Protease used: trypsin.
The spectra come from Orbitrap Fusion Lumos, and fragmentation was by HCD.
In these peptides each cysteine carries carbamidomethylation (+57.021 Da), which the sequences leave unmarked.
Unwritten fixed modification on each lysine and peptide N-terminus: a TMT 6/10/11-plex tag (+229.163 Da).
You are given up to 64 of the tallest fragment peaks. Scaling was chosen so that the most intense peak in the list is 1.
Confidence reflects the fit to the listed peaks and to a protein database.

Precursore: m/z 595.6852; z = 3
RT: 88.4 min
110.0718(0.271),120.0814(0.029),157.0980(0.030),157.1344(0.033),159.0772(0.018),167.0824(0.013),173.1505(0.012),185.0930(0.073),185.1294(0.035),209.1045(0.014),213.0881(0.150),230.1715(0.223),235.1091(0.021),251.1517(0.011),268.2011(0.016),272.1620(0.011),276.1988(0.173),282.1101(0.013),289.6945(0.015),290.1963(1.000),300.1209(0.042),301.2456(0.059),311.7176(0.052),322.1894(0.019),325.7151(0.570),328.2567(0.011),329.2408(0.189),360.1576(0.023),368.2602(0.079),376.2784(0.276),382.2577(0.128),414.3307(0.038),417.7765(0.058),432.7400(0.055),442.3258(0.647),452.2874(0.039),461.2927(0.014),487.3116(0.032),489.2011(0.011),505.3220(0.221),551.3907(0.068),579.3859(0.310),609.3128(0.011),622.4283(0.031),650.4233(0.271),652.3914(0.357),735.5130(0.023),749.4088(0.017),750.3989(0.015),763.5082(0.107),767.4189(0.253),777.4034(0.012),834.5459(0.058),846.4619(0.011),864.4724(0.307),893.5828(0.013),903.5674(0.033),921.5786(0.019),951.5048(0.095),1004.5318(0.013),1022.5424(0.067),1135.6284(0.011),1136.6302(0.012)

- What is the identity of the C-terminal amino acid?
  Lysine [K].

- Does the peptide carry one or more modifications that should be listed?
  No modifications to list.

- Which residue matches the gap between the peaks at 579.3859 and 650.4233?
  The interval measures 71.0374 and matches alanine (A), residue mass 71.0371.

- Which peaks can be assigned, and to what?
  376.2784 is y1 +K; 505.3220 is y2 +E; 652.3914 is y3 +F; 767.4189 is y4 +D; 864.4724 is y5 +P; 432.7400 is y5^2; 951.5048 is y6 +S; 1022.5424 is y7 +A; 1135.6284 is y8 +L; 329.2408 is b1 +V; 442.3258 is b2 +L; 579.3859 is b3 +H; 290.1963 is b3^2; 650.4233 is b4 +A; 325.7151 is b4^2; 763.5082 is b5 +L; 382.2577 is b5^2; 834.5459 is b6 +A; 417.7765 is b6^2; 921.5786 is b7 +S; 461.2927 is b7^2; 487.3116 is y2-H2O; 749.4088 is y4-H2O; 750.3989 is y4-NH3; 846.4619 is y5-H2O; 1004.5318 is y7-H2O; 903.5674 is b7-H2O; 452.2874 is b7-H2O^2; 301.2456 is a1; 414.3307 is a2; 551.3907 is a3; 622.4283 is a4; 735.5130 is a5; 893.5828 is a7; 157.0980 is internal SP-CO; 157.1344 is internal AL-CO; 159.0772 is internal AS; 167.0824 is internal SP-H2O; 185.0930 is internal SP; 185.1294 is internal AL; 209.1045 is internal HA; 213.0881 is internal PD; 251.1517 is internal LH; 272.1620 is internal LAS; 282.1101 is internal SPD-H2O; 300.1209 is internal SPD; 322.1894 is internal LHA; 360.1576 is internal PDF; 489.2011 is internal PDFE; 110.0718 is Imm-H; 120.0814 is Imm-F; 230.1715 is cleaved tag; 1136.6302 is y8 isotope

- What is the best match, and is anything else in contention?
  VLHALASPDFEK
Estimated confidence: firm

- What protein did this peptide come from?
  Aminotransferase class I and II (Dhaf_2948, B8FYP8), residues 319 to 330.